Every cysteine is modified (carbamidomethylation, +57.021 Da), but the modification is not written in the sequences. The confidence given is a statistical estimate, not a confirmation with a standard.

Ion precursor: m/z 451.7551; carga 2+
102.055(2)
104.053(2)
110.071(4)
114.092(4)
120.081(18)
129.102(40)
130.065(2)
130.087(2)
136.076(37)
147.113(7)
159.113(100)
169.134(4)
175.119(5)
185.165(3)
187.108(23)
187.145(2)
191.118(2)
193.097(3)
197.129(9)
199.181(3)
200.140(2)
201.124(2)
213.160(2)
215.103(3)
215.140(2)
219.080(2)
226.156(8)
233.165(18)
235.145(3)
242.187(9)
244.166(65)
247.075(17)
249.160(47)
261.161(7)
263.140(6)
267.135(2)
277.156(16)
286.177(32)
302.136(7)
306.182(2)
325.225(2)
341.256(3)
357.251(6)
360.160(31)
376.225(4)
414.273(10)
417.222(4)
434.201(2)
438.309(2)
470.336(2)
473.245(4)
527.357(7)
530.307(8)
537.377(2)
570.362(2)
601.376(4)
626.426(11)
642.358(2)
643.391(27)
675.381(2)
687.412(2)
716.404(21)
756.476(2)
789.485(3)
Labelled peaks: 159.113 is a2+; 244.166 is y2+; 129.102 is y1-H2O+; 360.160 is int. DML; 187.108 is b2+; 716.404 is y6+; 226.156 is y2-H2O+; 147.113 is y1+; 302.136 is b3+; 357.251 is y3+; 601.376 is y5+; 473.245 is int. DMLI; 470.336 is y4+; 130.087 is y1-NH3+; 104.053 is M immonium
Putative IDs:
  SVDMLIPK (confident)
Explained intensity: 47%
Cleavages seen: 6 of 7
Residues the ladder does not order: S1-V2
Probably mixed in: LYVLKPVA/2 at m/z 451.79, with 277.156 is b2+; 286.177 is y3+; 376.225 is b3+; 414.273 is y4+; 527.357 is y5+; 626.426 is y6+; 789.485 is y7+

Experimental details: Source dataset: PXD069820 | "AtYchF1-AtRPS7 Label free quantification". The sample derives from Arabidopsis thaliana. Conditions of this sample: material: whole seedlings; time: 11 days old. Proteolytic enzyme: trypsin. How were the spectra acquired? On Orbitrap Fusion Lumos, using HCD.